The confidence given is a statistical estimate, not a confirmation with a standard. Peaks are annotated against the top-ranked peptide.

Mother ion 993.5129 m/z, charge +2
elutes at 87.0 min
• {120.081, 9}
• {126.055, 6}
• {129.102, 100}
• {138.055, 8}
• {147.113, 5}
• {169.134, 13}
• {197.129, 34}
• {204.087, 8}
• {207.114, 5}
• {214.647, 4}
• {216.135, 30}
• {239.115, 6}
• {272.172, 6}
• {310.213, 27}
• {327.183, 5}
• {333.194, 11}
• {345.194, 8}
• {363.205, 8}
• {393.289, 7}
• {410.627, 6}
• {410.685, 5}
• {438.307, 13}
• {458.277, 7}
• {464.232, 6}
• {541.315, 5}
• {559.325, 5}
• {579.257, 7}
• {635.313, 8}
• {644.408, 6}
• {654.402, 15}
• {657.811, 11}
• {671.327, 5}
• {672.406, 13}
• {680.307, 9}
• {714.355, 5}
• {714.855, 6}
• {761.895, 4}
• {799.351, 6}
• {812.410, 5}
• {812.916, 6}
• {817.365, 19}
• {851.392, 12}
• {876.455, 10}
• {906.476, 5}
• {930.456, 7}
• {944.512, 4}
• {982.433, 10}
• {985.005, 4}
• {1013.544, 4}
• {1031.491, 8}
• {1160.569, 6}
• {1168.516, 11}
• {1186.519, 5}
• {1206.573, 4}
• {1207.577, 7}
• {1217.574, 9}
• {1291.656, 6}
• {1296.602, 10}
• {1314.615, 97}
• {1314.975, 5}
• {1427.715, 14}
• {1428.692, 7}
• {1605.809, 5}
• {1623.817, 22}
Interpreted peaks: 120.081 is Imm-F; 129.102 is y1-H2O; 147.113 is y1; 169.134 is int(PV-CO); 197.129 is int(PV); 207.114 is a2; 216.135 is int(SK); 239.115 is int(HT); 310.213 is int(PVL); 333.194 is y2; 345.194 is b3-H2O; 363.205 is b3; 438.307 is int(KPVL); 464.232 is y3; 541.315 is b5-H2O; 559.325 is b5; 579.257 is y4; 635.313 is int(PGETIH); 644.408 is a6; 654.402 is b6-H2O; 657.811 is y11++; 672.406 is b6; 680.307 is y5; 714.355 is y12++; 714.855 is y12++ isotope; 761.895 is b14++; 799.351 is y6-H2O; 812.410 is y14++; 812.916 is y14++ isotope; 817.365 is y6; 876.455 is y15++; 930.456 is y7; 985.005 is precursor-NH3++; 1031.491 is y8; 1217.574 is y10; 1296.602 is y11-H2O; 1314.615 is y11; 1427.715 is y12; 1605.809 is y14-H2O; 1623.817 is y14
Call: FSKPVLPGETIHTDMWK
Probability: 99%
Modified residues: none | Precursor mass error: +1.6 ppm | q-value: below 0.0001 | Measured neutral mass: 1985.011 Da

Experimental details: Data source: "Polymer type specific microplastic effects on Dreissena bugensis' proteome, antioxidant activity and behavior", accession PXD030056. This one is from Dreissena rostriformis bugensis. The sample: material: digestive gland. Enzyme used for proteolysis: trypsin. The mass spectrometer used for acquisition was Q Exactive HF-X.